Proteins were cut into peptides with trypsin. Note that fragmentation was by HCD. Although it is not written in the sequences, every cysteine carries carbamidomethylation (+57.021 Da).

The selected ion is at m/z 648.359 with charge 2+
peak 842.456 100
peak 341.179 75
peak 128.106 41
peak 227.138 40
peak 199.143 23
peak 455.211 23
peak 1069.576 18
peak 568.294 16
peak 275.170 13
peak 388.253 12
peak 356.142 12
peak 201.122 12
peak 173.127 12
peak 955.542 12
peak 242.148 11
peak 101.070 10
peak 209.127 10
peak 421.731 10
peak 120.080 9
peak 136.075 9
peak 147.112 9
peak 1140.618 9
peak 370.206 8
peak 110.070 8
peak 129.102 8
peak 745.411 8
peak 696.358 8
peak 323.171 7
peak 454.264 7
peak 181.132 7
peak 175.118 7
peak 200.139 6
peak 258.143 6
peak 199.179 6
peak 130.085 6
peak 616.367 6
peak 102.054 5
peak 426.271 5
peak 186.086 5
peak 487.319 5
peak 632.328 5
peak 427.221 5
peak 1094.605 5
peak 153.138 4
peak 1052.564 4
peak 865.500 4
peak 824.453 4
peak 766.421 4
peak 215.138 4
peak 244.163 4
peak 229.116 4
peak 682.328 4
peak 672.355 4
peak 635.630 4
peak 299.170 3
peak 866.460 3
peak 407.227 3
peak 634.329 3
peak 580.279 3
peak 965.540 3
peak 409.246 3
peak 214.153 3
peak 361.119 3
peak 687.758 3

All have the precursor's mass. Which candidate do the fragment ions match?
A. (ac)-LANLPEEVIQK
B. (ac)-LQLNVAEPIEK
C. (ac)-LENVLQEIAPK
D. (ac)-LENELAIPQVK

Which one? A, (ac)-LANLPEEVIQK. Matching the b and y ions to the spectrum gives 14 for A, 2 for B, 4 for C and 2 for D.

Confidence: 0.99
Ions assigned: 147.112 -> y1 | 275.170 -> y2 | 388.253 -> y3 | 487.319 -> y4 | 616.367 -> y5 | 745.411 -> y6 | 842.456 -> y7 | 421.731 -> y7++ | 955.542 -> y8 | 1069.576 -> y9 | 1140.618 -> y10 | 227.138 -> b2 | 341.179 -> b3 | 454.264 -> b4 | 129.102 -> y1-H2O | 130.085 -> y1-NH3 | 258.143 -> y2-NH3 | 824.453 -> y7-H2O | 1052.564 -> y9-NH3 | 209.127 -> b2-H2O | 323.171 -> b3-H2O | 128.106 -> a1 | 199.143 -> a2 | 426.271 -> a4 | 186.086 -> internal AN | 201.122 -> internal EV-CO | 214.153 -> internal IQ-CO | 229.116 -> internal EV | 242.148 -> internal IQ | 299.170 -> internal ANL | 356.142 -> internal PEE | 455.211 -> internal PEEV | 568.294 -> internal PEEVI | 101.070 -> Imm-Q | 102.054 -> Imm-E